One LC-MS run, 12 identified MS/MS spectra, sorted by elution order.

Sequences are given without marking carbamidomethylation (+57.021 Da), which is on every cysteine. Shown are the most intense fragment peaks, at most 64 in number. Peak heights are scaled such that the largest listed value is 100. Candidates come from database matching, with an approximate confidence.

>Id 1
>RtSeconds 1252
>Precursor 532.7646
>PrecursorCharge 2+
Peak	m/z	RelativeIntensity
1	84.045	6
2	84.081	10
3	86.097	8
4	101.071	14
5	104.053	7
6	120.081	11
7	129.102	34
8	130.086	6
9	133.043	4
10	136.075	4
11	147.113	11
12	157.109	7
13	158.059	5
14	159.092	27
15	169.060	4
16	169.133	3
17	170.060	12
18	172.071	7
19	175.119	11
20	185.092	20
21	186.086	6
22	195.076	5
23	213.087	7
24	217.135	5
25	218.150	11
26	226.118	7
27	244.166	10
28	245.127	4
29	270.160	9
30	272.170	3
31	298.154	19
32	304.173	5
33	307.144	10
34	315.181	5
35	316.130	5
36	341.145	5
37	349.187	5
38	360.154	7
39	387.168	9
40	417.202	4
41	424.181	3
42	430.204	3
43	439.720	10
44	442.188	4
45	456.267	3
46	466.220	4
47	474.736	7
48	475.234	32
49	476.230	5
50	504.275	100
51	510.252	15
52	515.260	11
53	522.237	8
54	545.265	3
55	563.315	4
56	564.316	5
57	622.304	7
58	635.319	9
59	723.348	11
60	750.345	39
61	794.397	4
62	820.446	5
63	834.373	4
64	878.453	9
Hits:
#1 WKDISMER, firm
Calculated mass: 1063.5121 Da
From protein: Electron transfer flavoprotein-ubiquinone oxidoreductase (PSYICH_LOCUS3853, A0A9P0CIP4)
Protein's organism: Psylliodes chrysocephalus
Fragment matches: 750.345 -> y6+, 159.092 -> W immonium, 298.154 -> b2-NH3+, 175.119 -> y1+, 439.720 -> y7++, 84.081 -> K-NH3 immonium, 635.319 -> y5+, 878.453 -> y7+, 86.097 -> L/I immonium, 522.237 -> y4+, 104.053 -> M immonium, 157.109 -> y1-H2O+, 84.045 -> E-H2O immonium, 315.181 -> b2+, 430.204 -> b3+
Looks chimeric with: DPQTFPACK (2+, m/z 532.25): 147.113 -> y1+, 213.087 -> b2+, 307.144 -> y2+, 341.145 -> b3+, 475.234 -> y4+, 622.304 -> y5+, 723.348 -> y6+

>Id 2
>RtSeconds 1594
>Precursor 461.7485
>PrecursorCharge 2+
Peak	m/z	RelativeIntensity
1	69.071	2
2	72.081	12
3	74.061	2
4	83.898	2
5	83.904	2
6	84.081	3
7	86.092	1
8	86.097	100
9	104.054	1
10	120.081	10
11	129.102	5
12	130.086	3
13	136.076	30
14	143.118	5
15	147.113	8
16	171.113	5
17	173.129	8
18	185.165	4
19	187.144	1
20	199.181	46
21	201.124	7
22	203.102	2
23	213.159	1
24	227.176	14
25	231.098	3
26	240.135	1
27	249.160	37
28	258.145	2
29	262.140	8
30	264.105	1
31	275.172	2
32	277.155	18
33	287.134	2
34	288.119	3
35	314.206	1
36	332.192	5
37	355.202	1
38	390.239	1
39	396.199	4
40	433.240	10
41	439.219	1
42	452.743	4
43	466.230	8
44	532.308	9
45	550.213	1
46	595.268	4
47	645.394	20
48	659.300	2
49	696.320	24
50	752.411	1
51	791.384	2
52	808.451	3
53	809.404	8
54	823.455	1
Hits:
#1 ILTEGFDK, firm
Calculated mass: 921.4807 Da
From protein: Chaperonin (PSYICH_LOCUS12621, A0A9P0D070)
Protein's organism: Psylliodes chrysocephalus
Fragment matches: 86.097 -> L/I immonium, 199.181 -> a2+, 696.320 -> y6+, 227.176 -> b2+, 120.081 -> F immonium, 466.230 -> y4+, 809.404 -> y7+, 262.140 -> y2+, 147.113 -> y1+, 129.102 -> y1-H2O+, 452.743 -> prec-H2O++, 396.199 -> y7-H2O++, 595.268 -> y5+, 231.098 -> internal TE, 84.081 -> K-NH3 immonium, 288.119 -> internal TEG, 130.086 -> y1-NH3+, 74.061 -> T immonium, 203.102 -> internal TE-CO
Looks chimeric with: LYLVTGQK (2+, m/z 461.27): 275.172 -> y2+, 277.155 -> b2+, 332.192 -> y3+, 390.239 -> b3+, 433.240 -> y4+, 532.308 -> y5+, 645.394 -> y6+, 808.451 -> y7+

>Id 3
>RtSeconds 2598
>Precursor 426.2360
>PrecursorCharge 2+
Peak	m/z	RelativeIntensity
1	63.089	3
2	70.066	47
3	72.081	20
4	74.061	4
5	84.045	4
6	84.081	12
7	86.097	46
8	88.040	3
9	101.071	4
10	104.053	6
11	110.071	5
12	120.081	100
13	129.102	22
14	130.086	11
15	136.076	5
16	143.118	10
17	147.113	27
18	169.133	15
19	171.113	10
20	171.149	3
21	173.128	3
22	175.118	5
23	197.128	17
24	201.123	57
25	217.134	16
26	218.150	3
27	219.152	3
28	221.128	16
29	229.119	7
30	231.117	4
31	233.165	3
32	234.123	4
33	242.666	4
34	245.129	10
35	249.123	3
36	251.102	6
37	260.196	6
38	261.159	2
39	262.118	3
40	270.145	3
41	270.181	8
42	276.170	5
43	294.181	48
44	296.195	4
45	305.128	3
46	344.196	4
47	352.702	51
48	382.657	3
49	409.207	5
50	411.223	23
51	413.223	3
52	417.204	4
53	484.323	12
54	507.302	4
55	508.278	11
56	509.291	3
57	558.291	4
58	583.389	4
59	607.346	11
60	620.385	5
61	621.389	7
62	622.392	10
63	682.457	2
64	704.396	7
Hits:
#1 FPVVDFK, firm
Calculated mass: 850.4589 Da
From protein: Ceramide transfer protein (PSYICH_LOCUS15446, A0A9P0DER6)
Protein's organism: Psylliodes chrysocephalus
Fragment matches: 120.081 -> F immonium, 352.702 -> y6++, 294.181 -> y2+, 70.066 -> P immonium, 147.113 -> y1+, 411.223 -> internal PVVD, 129.102 -> y1-H2O+, 72.081 -> V immonium, 197.128 -> internal PV, 217.134 -> a2+, 169.133 -> internal PV-CO, 84.081 -> K-NH3 immonium, 607.346 -> y5+, 130.086 -> y1-NH3+, 508.278 -> y4+, 245.129 -> b2+, 704.396 -> y6+, 409.207 -> y3+, 276.170 -> y2-H2O+, 296.195 -> internal PVV, 344.196 -> b3+, 558.291 -> b5+, 88.040 -> D immonium
Looks chimeric with: GLVVPVIR (2+, m/z 426.79): 171.113 -> b2+, 175.118 -> y1+, 270.181 -> b3+, 484.323 -> y4+, 583.389 -> y5+, 682.457 -> y6+

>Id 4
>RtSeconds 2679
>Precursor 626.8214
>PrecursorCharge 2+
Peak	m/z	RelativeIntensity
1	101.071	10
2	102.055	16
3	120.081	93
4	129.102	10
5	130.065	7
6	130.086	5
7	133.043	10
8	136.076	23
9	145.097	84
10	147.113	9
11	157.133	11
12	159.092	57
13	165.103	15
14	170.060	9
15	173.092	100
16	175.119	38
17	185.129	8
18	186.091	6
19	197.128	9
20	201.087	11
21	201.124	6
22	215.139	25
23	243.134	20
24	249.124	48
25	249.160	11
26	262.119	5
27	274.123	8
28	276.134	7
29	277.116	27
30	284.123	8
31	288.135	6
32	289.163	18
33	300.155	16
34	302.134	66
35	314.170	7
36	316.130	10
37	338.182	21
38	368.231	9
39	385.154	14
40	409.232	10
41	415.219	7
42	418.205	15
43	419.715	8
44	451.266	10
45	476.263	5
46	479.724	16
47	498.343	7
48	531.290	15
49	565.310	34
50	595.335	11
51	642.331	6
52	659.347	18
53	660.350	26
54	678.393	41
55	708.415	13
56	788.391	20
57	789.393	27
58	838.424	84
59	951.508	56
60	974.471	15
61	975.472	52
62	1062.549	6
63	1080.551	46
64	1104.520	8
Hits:
#1 TAELCLNLYR, firm
Calculated mass: 1251.6282 Da
From protein: Glucose-6-phosphate 1-dehydrogenase (PSYICH_LOCUS7946, A0A9P0CYF4)
Protein's organism: Psylliodes chrysocephalus
Fragment matches: 173.092 -> b2+, 145.097 -> a2+, 838.424 -> y6+, 302.134 -> b3+, 951.508 -> y7+, 1080.551 -> y8+, 678.393 -> y5+, 175.119 -> y1+, 565.310 -> y4+, 215.139 -> internal EL-CO, 136.076 -> Y immonium, 338.182 -> y2+, 243.134 -> internal EL, 102.055 -> E immonium, 201.087 -> internal AE, 133.043 -> C(cam) immonium, 451.266 -> y3+, 284.123 -> b3-H2O+, 419.715 -> y6++, 274.123 -> internal LC, 415.219 -> b4+, 314.170 -> internal AEL, 1062.549 -> y8-H2O+

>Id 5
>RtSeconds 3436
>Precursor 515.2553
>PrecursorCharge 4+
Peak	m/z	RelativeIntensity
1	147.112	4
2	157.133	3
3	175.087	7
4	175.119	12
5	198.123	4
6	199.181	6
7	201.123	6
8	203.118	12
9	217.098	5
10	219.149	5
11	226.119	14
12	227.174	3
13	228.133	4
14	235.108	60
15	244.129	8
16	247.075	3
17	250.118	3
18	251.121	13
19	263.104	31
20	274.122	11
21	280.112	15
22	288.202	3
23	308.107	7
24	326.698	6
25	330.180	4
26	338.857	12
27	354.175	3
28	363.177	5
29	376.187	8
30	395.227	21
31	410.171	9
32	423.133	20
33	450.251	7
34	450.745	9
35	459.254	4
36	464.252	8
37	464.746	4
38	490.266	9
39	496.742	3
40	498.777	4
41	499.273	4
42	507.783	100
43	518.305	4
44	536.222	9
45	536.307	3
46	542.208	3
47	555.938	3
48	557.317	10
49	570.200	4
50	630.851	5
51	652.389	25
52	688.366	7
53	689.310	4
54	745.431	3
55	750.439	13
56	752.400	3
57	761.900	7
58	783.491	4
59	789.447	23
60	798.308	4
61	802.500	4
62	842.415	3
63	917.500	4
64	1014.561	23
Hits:
#1 DFICFDFVPQHHNIIR, firm
Calculated mass: 2056.9942 Da
From protein: Uncharacterized protein (PSYICH_LOCUS409, A0A9P0CEU0)
Protein's organism: Psylliodes chrysocephalus
Fragment matches: 507.783 -> y8++, 235.108 -> a2+, 263.104 -> b2+, 652.389 -> y5+, 1014.561 -> y8+, 789.447 -> y6+, 395.227 -> y6++, 423.133 -> internal CFD, 280.112 -> internal CF-CO, 226.119 -> internal PQ, 175.119 -> y1+, 338.857 -> y8+++, 274.122 -> internal IC, 557.317 -> y9++, 536.222 -> b4+, 450.745 -> y7-NH3++, 410.171 -> internal FDF, 376.187 -> b3+, 688.366 -> y11++, 761.900 -> y12++, 308.107 -> internal CF, 326.698 -> y5++, 199.181 -> internal II-CO, 363.177 -> internal PQH, 630.851 -> y10++, 570.200 -> internal CFDF, 459.254 -> y7++, 198.123 -> internal PQ-CO, 499.273 -> y8-NH3++, 917.500 -> y7+, 228.133 -> internal NI, 798.308 -> b6+, 288.202 -> y2+, 227.174 -> internal II

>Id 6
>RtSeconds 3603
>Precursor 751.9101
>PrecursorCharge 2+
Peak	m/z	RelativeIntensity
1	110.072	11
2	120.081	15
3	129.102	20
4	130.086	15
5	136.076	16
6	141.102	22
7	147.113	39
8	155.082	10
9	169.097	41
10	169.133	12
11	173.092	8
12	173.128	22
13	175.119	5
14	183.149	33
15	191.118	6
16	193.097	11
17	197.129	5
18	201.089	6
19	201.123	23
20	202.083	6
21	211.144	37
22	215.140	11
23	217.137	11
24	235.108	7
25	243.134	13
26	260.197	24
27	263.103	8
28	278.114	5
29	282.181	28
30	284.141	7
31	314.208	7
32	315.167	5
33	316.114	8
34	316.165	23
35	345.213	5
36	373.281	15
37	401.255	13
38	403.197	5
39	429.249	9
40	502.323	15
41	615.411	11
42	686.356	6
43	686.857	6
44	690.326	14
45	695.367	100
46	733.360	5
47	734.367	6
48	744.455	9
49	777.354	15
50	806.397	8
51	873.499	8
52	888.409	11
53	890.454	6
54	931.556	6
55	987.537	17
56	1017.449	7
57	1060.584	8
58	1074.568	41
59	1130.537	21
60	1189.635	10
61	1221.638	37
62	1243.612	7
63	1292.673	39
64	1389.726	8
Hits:
#1 LPAFSNEEIELIK, firm
Calculated mass: 1501.8028 Da
Fragment matches: 695.367 -> y12++, 169.097 -> internal PA, 1074.568 -> y9+, 1292.673 -> y11+, 147.113 -> y1+, 211.144 -> b2+, 1221.638 -> y10+, 183.149 -> a2+, 282.181 -> b3+, 260.197 -> y2+, 316.165 -> internal PAF, 141.102 -> internal PA-CO, 1130.537 -> b10+, 129.102 -> y1-H2O+, 987.537 -> y8+, 373.281 -> y3+, 130.086 -> y1-NH3+, 502.323 -> y4+, 120.081 -> F immonium, 401.255 -> a4+, 243.134 -> internal EI, 888.409 -> b8+, 215.140 -> internal EI-CO, 615.411 -> y5+, 429.249 -> b4+, 744.455 -> y6+, 873.499 -> y7+, 1389.726 -> y12+, 1243.612 -> b11+, 235.108 -> internal FS, 686.857 -> y12-NH3++, 202.083 -> internal SN, 686.356 -> y12-H2O++, 403.197 -> internal PAFS

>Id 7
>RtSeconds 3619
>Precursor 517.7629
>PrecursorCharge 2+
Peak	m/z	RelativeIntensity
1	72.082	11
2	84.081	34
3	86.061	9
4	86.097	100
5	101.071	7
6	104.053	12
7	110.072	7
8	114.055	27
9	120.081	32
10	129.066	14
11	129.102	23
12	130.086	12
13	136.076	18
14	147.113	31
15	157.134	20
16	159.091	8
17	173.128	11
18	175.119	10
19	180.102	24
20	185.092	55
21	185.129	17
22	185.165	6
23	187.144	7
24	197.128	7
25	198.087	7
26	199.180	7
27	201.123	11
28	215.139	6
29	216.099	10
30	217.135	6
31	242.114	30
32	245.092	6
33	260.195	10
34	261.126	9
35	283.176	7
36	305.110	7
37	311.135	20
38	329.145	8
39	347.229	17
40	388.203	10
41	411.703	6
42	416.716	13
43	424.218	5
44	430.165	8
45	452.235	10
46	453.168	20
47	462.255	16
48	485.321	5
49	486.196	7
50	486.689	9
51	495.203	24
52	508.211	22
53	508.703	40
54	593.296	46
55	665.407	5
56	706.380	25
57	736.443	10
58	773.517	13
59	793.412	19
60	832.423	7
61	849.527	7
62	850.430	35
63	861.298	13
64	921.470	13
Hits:
#1 (ac)-AAGSLMDSLK, firm
Calculated mass: 1033.5114 Da
From protein: Uncharacterized protein (PSYICH_LOCUS12633, A0A9P0D924)
Protein's organism: Psylliodes chrysocephalus
Fragment matches: 86.097 -> L/I immonium, 185.092 -> b2+, 593.296 -> y5+, 850.430 -> y8+, 84.081 -> K-NH3 immonium, 147.113 -> y1+, 242.114 -> b3+, 114.055 -> b1+, 706.380 -> y6+, 129.102 -> y1-H2O+, 311.135 -> b4-H2O+, 793.412 -> y7+, 347.229 -> y3+, 462.255 -> y4+, 129.066 -> internal AG, 921.470 -> y9+, 416.716 -> y8-H2O++, 130.086 -> y1-NH3+, 104.053 -> M immonium, 201.123 -> internal SL, 173.128 -> internal SL-CO, 452.235 -> y9-H2O++, 216.099 -> internal AGS, 260.195 -> y2+, 388.203 -> y7-H2O++, 86.061 -> a1+, 329.145 -> b4+, 101.071 -> internal AG-CO, 198.087 -> internal AGS-H2O, 832.423 -> y8-H2O+, 424.218 -> b5-H2O+

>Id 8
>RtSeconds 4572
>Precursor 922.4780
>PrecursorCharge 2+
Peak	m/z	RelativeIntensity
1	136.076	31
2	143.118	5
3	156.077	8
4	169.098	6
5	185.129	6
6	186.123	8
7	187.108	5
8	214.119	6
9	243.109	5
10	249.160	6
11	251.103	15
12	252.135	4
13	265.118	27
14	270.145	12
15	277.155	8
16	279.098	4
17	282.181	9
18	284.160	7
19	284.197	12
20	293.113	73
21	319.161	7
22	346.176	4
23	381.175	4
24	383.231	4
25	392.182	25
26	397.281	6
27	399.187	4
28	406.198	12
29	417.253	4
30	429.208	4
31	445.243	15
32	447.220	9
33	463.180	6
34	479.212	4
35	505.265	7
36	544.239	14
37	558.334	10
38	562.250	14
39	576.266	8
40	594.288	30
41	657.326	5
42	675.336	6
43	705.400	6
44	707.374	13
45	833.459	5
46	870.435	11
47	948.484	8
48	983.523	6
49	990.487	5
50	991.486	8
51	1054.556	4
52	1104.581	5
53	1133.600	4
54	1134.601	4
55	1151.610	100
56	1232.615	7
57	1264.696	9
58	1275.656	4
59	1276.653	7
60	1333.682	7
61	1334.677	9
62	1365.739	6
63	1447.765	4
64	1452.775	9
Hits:
#1 YEVSTIPALYIFQDGK, firm
Calculated mass: 1842.9404 Da
From protein: Thioredoxin domain-containing protein (PSYICH_LOCUS1583, A0A9P0G7Z7)
Protein's organism: Psylliodes chrysocephalus
Fragment matches: 1151.610 -> y10+, 293.113 -> b2+, 136.076 -> Y immonium, 594.288 -> y5+, 265.118 -> a2+, 392.182 -> b3+, 445.243 -> internal PALY, 562.250 -> b5-H2O+, 707.374 -> y6+, 870.435 -> y7+, 447.220 -> y4+, 1452.775 -> y13+, 282.181 -> internal IPA, 1264.696 -> y11+, 186.123 -> y2-H2O+, 277.155 -> internal LY, 319.161 -> y3+, 705.400 -> internal PALYIF, 185.129 -> internal AL, 983.523 -> y8+, 169.098 -> internal PA, 675.336 -> b6-H2O+, 1365.739 -> y12+, 249.160 -> internal LY-CO, 187.108 -> y2-NH3+, 1134.601 -> y10-H2O+ 13C, 383.231 -> internal TIPA, 1054.556 -> y9+, 1133.600 -> y10-H2O+, 479.212 -> b4+, 429.208 -> y4-H2O+

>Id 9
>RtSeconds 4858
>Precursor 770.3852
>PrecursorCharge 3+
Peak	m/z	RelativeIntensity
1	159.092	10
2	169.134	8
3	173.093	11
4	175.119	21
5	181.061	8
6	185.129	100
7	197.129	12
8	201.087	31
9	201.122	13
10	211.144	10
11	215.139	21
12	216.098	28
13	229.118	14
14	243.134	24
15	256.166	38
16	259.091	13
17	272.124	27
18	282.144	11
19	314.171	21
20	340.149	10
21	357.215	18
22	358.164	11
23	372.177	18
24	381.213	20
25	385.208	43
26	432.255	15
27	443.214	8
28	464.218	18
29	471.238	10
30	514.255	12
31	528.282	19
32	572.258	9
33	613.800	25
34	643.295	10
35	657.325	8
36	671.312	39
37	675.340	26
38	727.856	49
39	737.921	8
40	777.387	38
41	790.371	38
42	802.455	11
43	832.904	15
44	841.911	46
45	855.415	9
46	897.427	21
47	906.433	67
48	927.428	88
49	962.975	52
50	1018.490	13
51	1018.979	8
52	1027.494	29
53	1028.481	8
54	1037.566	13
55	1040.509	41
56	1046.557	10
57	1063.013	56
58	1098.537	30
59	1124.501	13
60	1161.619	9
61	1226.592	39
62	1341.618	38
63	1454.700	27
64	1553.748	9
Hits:
#1 IAAELEEVLDWLHDNESAVR, firm
Calculated mass: 2308.1335 Da
From protein: KASH domain-containing protein (PSYICH_LOCUS12718, A0A9P0D983)
Protein's organism: Psylliodes chrysocephalus
Fragment matches: 185.129 -> b2+, 927.428 -> y8+, 906.433 -> y15++, 1063.013 -> y18++, 962.975 -> y16++, 727.856 -> y12++, 841.911 -> y14++, 385.208 -> b4+, 1040.509 -> y9+, 1226.592 -> y10+, 671.312 -> y11++, 790.371 -> y7+, 777.387 -> y13++, 256.166 -> b3+, 1341.618 -> y11+, 201.087 -> internal AE, 1098.537 -> y19++, 1027.494 -> y17++, 1454.700 -> y12+, 272.124 -> internal AAE, 675.340 -> y6+, 613.800 -> y10++, 243.134 -> internal EL, 175.119 -> y1+, 897.427 -> y15-H2O++, 215.139 -> internal EL-CO, 314.171 -> internal AEL, 528.282 -> internal LDWL, 357.215 -> a4+, 464.218 -> y8++, 372.177 -> internal ELE, 832.904 -> y14-H2O++, 432.255 -> y4+, 229.118 -> internal EV, 1018.490 -> b18++, 259.091 -> internal EE, 201.122 -> internal EV-CO, 173.093 -> internal AE-CO, 358.164 -> internal EEV, 159.092 -> W immonium, 340.149 -> internal EEV-H2O, 657.325 -> y6-H2O+, 1018.979 -> y17-NH3++, 443.214 -> internal AELE

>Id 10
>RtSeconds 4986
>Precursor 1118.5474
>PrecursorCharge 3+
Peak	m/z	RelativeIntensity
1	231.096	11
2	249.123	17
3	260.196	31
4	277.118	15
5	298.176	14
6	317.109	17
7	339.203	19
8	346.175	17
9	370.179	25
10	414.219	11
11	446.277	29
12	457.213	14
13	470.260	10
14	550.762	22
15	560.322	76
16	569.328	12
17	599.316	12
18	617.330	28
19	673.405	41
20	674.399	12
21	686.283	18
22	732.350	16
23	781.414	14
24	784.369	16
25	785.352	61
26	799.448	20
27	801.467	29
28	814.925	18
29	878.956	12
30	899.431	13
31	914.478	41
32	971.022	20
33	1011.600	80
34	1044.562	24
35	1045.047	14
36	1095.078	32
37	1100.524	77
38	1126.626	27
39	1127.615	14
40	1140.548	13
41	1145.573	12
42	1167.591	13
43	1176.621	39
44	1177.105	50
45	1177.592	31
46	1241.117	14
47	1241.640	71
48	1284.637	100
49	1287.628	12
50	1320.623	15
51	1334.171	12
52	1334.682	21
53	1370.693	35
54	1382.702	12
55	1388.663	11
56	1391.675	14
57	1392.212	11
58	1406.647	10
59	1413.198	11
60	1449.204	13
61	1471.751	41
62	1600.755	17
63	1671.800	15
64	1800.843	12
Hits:
#1 TFPISATVSGGESATFEAETEDDPLQINWLK, good
Calculated mass: 3352.5987 Da
From protein: non-specific serine/threonine protein kinase (PSYICH_LOCUS4557, A0A9P0CR31)
Protein's organism: Psylliodes chrysocephalus
Fragment matches: 1011.600 -> y8+, 560.322 -> y4+, 1241.640 -> y10+, 673.405 -> y5+, 1471.751 -> y12+, 1370.693 -> y11+, 260.196 -> y2+, 801.467 -> y6+, 446.277 -> y3+, 617.330 -> b6+, 1126.626 -> y9+, 799.448 -> b8-H2O+, 339.203 -> internal PLQ, 249.123 -> b2+, 346.175 -> b3+, 1600.755 -> y13+, 1671.800 -> y14+, 298.176 -> internal PIS, 569.328 -> internal PISATV, 1287.628 -> b14-H2O+, 599.316 -> b6-H2O+, 1800.843 -> y15+, 1388.663 -> b15-H2O+, 470.260 -> internal PISAT

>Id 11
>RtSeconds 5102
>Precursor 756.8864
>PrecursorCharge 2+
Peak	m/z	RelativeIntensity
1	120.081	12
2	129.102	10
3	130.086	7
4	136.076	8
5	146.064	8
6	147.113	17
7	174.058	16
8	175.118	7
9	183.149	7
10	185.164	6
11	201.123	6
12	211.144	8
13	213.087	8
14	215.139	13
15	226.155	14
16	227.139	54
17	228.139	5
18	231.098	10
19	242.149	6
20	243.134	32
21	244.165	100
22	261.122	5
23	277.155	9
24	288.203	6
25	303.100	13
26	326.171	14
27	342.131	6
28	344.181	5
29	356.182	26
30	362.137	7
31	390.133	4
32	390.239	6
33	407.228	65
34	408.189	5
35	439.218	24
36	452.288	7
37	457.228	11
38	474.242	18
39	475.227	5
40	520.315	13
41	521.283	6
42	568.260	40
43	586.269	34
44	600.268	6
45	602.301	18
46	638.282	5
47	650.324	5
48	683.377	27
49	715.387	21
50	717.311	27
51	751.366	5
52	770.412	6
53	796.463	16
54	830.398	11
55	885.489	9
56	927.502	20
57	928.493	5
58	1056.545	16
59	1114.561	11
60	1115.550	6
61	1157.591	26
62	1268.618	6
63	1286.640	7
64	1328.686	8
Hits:
#1 (ac)-ALETEMLYLYPK, firm
Calculated mass: 1511.7582 Da
From protein: Transglutaminase-like domain-containing protein (PSYICH_LOCUS6504, A0A9P0CU23)
Protein's organism: Psylliodes chrysocephalus
Fragment matches: 244.165 -> y2+, 407.228 -> y3+, 227.139 -> b2+, 568.260 -> b5-H2O+, 586.269 -> b5+, 243.134 -> internal LE, 683.377 -> y5+, 717.311 -> b6+, 1157.591 -> y9+, 356.182 -> b3+, 439.218 -> b4-H2O+, 927.502 -> y7+, 147.113 -> y1+, 796.463 -> y6+, 1056.545 -> y8+, 326.171 -> internal LET-H2O, 226.155 -> y2-H2O+, 520.315 -> y4+, 215.139 -> internal LE-CO, 457.228 -> b4+, 830.398 -> b7+, 129.102 -> y1-H2O+, 231.098 -> internal ET, 277.155 -> internal LY, 213.087 -> internal ET-H2O, 136.076 -> Y immonium, 362.137 -> internal TEM, 130.086 -> y1-NH3+, 1286.640 -> y10+, 390.239 -> internal LYL, 1268.618 -> y10-H2O+, 521.283 -> internal MLYL, 344.181 -> internal LET, 261.122 -> internal YP

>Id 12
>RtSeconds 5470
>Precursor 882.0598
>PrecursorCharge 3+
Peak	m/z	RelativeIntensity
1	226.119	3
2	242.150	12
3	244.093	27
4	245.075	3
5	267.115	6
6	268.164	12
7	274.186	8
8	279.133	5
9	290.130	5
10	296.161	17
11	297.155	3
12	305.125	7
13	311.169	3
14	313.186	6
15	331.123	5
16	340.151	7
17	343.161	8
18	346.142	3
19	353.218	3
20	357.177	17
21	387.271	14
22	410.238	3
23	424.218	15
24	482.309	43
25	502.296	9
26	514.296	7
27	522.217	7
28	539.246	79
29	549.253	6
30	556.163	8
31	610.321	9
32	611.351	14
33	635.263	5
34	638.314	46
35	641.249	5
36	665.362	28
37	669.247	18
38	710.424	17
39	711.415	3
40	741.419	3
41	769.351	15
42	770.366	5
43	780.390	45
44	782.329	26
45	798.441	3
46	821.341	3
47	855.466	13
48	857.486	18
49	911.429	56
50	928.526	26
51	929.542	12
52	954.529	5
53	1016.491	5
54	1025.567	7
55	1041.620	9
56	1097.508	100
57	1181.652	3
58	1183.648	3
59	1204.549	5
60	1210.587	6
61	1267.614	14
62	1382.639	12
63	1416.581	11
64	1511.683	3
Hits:
#1 (pyro)-QAIQDVMYSNEDGIWMDYDLVR, firm
Calculated mass: 2643.1621 Da
From protein: Trehalase (PSYICH_LOCUS11942, A0A9P0D8G7)
Protein's organism: Psylliodes chrysocephalus
Fragment matches: 1097.508 -> y8+, 539.246 -> b5+, 911.429 -> y7+, 638.314 -> b6+, 780.390 -> y6+, 665.362 -> y5+, 244.093 -> internal QD, 296.161 -> b3+, 357.177 -> internal IQD, 769.351 -> b7+, 424.218 -> b4+, 1267.614 -> y10+, 387.271 -> y3+, 1382.639 -> y11+, 268.164 -> a3+, 242.150 -> internal IQ, 1416.581 -> b13-H2O+, 502.296 -> y4+, 610.321 -> a6+, 343.161 -> internal QDV, 274.186 -> y2+, 522.217 -> b5-NH3+, 313.186 -> internal AIQ, 1210.587 -> y9+, 549.253 -> y8++, 331.123 -> internal SNE, 279.133 -> b3-NH3+, 245.075 -> internal ED, 1511.683 -> y12+, 346.142 -> internal DVM

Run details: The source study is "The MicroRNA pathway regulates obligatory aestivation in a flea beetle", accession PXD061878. Sampled organism(s): Psylliodes chrysocephalus. The digest was prepared with trypsin. Mass spectrometer: Q Exactive. Fragmentation method: HCD.